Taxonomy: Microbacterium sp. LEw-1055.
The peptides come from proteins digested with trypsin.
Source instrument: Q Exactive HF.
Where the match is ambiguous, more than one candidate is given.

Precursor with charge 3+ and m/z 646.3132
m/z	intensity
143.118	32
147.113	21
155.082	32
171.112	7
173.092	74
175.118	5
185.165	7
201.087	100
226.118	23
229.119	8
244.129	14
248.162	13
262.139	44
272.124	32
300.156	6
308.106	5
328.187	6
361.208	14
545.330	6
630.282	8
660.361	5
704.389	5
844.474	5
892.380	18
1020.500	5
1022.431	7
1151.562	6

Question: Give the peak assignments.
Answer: 147.113 = y1 +K | 262.139 = y2 +D | 361.208 = y3 +V | 545.330 = y5 +LA | 660.361 = y6 +D | 844.474 = y8 +AL | 1151.562 = y10 +FC(+57.02) | 201.087 = b2 +AE | 272.124 = b3 +A | 630.282 = b12-H2O 2+ | 173.092 = a2 | 244.129 = a3 | 143.118 = int. AV-CO | 171.112 = int. AV | 229.119 = int. LD | 300.156 = int. EAV | 308.106 = int. FC(+57.02)

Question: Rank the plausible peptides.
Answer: AEAVDGDKFC(+57.02)ALDLAVDK
Confidence: high

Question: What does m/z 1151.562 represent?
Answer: It is y10 at m/z 1151.562: the last 10 residues (FCALDLAVDK), charge 1+.